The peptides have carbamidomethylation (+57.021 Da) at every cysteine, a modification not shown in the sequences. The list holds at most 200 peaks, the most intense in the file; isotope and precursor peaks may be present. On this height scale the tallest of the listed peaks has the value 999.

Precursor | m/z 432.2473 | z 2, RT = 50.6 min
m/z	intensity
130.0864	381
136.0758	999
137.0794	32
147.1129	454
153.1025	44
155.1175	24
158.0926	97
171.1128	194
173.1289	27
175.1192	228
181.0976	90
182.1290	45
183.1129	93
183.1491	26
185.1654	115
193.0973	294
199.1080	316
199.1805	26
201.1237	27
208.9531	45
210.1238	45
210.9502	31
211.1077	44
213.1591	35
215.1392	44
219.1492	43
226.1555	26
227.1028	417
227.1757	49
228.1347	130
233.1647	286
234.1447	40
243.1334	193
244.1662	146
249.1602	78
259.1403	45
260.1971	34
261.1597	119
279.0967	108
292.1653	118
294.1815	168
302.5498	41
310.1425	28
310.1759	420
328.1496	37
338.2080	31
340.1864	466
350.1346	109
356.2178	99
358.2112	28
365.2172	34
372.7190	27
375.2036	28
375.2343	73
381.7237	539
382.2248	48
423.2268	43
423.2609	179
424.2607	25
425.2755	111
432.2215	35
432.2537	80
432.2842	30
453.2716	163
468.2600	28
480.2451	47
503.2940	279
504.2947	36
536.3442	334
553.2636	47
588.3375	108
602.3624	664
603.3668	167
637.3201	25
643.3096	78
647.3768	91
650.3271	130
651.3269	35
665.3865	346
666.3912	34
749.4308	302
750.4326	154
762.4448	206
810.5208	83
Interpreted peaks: 130.09 = y1-NH3, 136.08 = Imm-Y, 137.08 = Imm-Y iso1, 147.11 = y1, 171.11 = a2, 181.10 = b2-H2O, 199.11 = b2, 199.18 = LL-CO internal, 215.14 = EL-CO internal, 227.10 = PE internal, 227.18 = LL internal, 243.13 = EL internal, 292.17 = y2-H2O, 310.14 = b3-H2O, 310.18 = y2, 328.15 = b3, 338.21 = ELL-H2O internal, 340.19 = PEL internal, 356.22 = ELL internal, 372.72 = y6-H2O(2+), 381.72 = y6(2+), 382.22 = y6(2+) iso1, 423.23 = b4-H2O, 423.26 = y3, 424.26 = y3 iso1, 453.27 = PELL internal, 536.34 = y4, 647.38 = y5-H2O, 665.39 = y5, 666.39 = y5 iso1, 762.44 = y6
First choice: TPELLYK (99%)
PTMs: none; Precursor error: +0.0 ppm; Intensity explained: 55%; Cleavages seen: 6 of 6; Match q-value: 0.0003; Source protein: 4-hydroxy-3-methylbut-2-en-1-yl diphosphate synthase (ferredoxin), chloroplastic (KK1_038311, A0A151RCK5); Species: Cajanus cajan; Observed mass: 862.480 Da; Residues whose order the peaks leave open: none
Likely co-fragmented peptide: IFVQVTR/2 at m/z 431.76, with 175.12 = y1, 261.16 = b2, 375.23 = y3, 503.29 = y4, 602.36 = y5, 749.43 = y6

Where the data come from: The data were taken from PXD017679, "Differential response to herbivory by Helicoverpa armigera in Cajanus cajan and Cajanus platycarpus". The specimen is from Cajanus cajan. The sample: material: leaf. Digestion: trypsin. The experiment used Q Exactive HF as its mass spectrometer.